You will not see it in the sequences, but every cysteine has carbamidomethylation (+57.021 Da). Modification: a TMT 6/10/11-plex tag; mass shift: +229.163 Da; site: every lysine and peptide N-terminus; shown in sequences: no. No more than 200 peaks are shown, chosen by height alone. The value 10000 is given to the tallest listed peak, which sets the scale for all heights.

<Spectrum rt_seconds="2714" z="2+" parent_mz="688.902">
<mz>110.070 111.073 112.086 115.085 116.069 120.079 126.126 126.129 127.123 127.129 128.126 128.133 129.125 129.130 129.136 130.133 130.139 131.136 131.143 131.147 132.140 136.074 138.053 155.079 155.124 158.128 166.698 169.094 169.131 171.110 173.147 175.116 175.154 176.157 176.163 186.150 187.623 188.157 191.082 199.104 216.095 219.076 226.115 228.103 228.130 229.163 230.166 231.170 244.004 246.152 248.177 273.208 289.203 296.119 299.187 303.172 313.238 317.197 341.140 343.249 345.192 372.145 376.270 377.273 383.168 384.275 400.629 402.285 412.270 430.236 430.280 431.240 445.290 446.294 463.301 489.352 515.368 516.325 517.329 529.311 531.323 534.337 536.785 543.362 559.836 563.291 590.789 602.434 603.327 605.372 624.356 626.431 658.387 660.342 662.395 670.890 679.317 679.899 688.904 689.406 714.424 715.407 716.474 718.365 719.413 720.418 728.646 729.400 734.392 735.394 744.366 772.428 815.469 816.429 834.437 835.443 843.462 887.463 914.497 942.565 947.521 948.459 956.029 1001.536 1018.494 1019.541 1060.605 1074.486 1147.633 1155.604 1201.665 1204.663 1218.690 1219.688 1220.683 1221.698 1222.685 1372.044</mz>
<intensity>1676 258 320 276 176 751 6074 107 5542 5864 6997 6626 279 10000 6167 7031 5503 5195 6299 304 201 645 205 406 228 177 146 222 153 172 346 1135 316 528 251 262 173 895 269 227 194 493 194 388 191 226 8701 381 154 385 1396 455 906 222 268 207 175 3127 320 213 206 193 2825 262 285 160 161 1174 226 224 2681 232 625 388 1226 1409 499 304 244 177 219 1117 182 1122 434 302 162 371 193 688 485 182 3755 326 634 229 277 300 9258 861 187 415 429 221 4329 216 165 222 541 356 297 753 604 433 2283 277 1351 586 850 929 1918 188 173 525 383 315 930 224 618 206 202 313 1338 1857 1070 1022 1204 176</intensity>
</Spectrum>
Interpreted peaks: [(376.270, "y1"), (463.301, "y2"), (534.337, "y3"), (605.372, "y4"), (662.395, "y5"), (719.413, "y6"), (834.437, "y7"), (947.521, "y8"), (1060.605, "y9"), (317.197, "b1"), (430.280, "b2"), (543.362, "b3"), (658.387, "b4"), (715.407, "b5"), (772.428, "b6"), (843.462, "b7"), (914.497, "b8"), (1001.536, "b9"), (445.290, "y2-H2O"), (516.325, "y3-H2O"), (816.429, "y7-H2O"), (412.270, "b2-H2O"), (289.203, "a1"), (402.285, "a2"), (515.368, "a3"), (815.469, "a7"), (679.899, "parent-H2O++"), (688.904, "parent++"), (230.166, "cleaved tag"), (126.126, "tag reporter"), (126.129, "tag reporter"), (127.123, "tag reporter"), (127.129, "tag reporter"), (128.126, "tag reporter"), (128.133, "tag reporter"), (129.125, "tag reporter"), (129.130, "tag reporter"), (129.136, "tag reporter"), (130.133, "tag reporter"), (130.139, "tag reporter"), (131.136, "tag reporter"), (131.143, "tag reporter"), (131.147, "tag reporter"), (132.140, "tag reporter 13C"), (231.170, "cleaved tag 13C"), (377.273, "y1 13C"), (446.294, "y2-H2O 13C"), (689.406, "parent++ 13C"), (720.418, "y6 13C"), (835.443, "y7 13C")]
Leading candidate: SIIN[Deamidated]GGAASK
ID confidence: almost certain, 99%
Modified residues: deamidation on N4; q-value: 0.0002; From protein: Partitioning defective 3 homolog (Pard3, Q99NH2); Position in protein: 623-632; Taxon: Mus musculus; Neutral mass: 1375.789 Da

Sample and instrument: Material from Mus musculus was analysed. The study tests whether sitagliptin, an antidiabetic drug, reduces L-dopa-induced dyskinesia in a mouse model of Parkinson's disease made by unilateral 6-OHDA lesion. Lesioned mice received L-dopa with vehicle or with sitagliptin for 11 days, and striatal proteomes were compared by TMT 11-plex labelling with high-pH fractionation. The sample was digested using trypsin. Setup: Orbitrap Exploris 240, HCD.